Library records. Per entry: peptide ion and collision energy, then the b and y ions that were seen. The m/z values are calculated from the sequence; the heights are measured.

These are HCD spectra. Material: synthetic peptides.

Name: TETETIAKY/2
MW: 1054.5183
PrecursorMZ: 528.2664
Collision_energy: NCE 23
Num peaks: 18
182.0812 12 y1
231.0975 61 b2
310.1761 11 y2
332.1452 7 b3
381.2133 9 y3
413.2213 4 y7 2+
437.7295 4 b8 2+
461.1878 3 b4
477.7426 1 y8 2+
494.2973 5 y4
562.2355 2 b5
595.3450 14 y5
675.3196 3 b6
724.3876 13 y6
746.3567 6 b7
825.4352 100 y7
874.4517 4 b8
954.4778 5 y8

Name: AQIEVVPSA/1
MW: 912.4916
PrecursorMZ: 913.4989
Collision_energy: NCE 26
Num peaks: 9
177.0870 1 y2
200.1030 16 b2
274.1397 22 y3
313.1870 13 b3
373.2082 15 y4
442.2296 32 b4
541.2980 100 b5
640.3665 54 b6
737.4192 1 b7

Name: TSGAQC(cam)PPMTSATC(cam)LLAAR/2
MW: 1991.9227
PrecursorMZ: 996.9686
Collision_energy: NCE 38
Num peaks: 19
175.1190 22 y1
189.0870 5 b2
246.1084 14 b3
317.1456 11 b4
317.1932 10 y3
430.2773 3 y4
445.2041 5 b5
543.3613 4 y5
646.3285 10 y12 2+
694.8549 39 y13 2+
703.3920 4 y6
804.4396 8 y7
875.4767 20 y8
962.5088 23 y9
1063.5564 30 y10
1194.5969 15 y11
1291.6497 39 y12
1388.7025 100 y13
1548.7332 11 y14